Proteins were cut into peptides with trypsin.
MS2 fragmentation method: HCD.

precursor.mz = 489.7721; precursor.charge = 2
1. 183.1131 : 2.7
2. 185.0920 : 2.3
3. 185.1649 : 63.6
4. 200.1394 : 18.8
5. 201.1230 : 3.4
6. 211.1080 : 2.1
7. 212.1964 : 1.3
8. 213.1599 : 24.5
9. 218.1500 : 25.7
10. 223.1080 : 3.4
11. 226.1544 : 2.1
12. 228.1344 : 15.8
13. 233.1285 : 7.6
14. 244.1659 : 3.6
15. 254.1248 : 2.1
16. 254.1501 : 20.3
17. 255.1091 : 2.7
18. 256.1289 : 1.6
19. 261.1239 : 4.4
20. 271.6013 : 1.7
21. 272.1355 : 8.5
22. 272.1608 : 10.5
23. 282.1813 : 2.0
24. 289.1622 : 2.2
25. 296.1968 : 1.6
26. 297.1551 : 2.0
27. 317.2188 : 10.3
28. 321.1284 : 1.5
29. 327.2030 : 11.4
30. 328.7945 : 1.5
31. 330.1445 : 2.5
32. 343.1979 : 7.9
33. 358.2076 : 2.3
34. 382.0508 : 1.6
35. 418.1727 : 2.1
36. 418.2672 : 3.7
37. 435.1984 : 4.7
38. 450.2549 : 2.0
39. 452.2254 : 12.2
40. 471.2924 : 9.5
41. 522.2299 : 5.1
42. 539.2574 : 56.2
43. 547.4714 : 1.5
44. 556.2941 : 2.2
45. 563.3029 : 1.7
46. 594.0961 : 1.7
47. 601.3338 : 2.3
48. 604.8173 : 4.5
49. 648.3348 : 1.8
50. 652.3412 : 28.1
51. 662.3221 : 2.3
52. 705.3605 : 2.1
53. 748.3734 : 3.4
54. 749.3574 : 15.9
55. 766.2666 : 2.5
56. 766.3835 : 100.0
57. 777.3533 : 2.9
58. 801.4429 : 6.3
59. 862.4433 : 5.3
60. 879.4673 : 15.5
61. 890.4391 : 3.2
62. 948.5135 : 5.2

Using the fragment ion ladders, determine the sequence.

Converting the precursor at m/z 489.7721 (2+) to neutral mass gives 977.530 Da.

The y ladder begins at 19.018 (water plus a proton) and is read from the C-terminus:
y2 289.1622: +270.1444 = perhaps N + R (order unknown)
y3 452.2254: +163.0632 = Y
y4 539.2574: +87.0320 = S
y5 652.3412: +113.0838 = L/I
y6 766.3835: +114.0423 = N
y7 879.4673: +113.0838 = L/I
Last y ion to whole peptide (MH+): 99.07 = V

b fragments, read from the N-terminus, starting with one proton (1.007):
b2 213.1599: +212.1526 = perhaps L/I + V (order unknown)
b3 327.2030: +114.0431 = N

Partial sequence: VLNLSY[gap 270.1444]. Mass does not tell L from I, so L stands for either.

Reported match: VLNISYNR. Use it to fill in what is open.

NR weighs 270.144, for the gap of 270.1444.
Calculated mass 977.529 Da; observed 977.530 Da.

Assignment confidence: high
Assigned peaks:
* 289.1622 = y(2)
* 452.2254 = y(3)
* 539.2574 = y(4)
* 652.3412 = y(5)
* 766.3835 = y(6)
* 879.4673 = y(7)
* 213.1599 = b(2)
* 327.2030 = b(3)
* 272.1355 = y(2)-NH3
* 435.1984 = y(3)-NH3
* 522.2299 = y(4)-NH3
* 261.1239 = y(4)-H2O++
* 748.3734 = y(6)-H2O
* 749.3574 = y(6)-NH3
* 862.4433 = y(7)-NH3
* 185.1649 = a(2)
* 183.1131 = internal IS-H2O
* 200.1394 = internal LN-CO
* 201.1230 = internal IS
* 228.1344 = internal LN
Apparently also in the isolation window: TASPYFSIKDNPK/3 at m/z 489.92, with y(2) 244.1659, y(3) 358.2076, y(5) 601.3338, y(7) 801.4429, y(8) 948.5135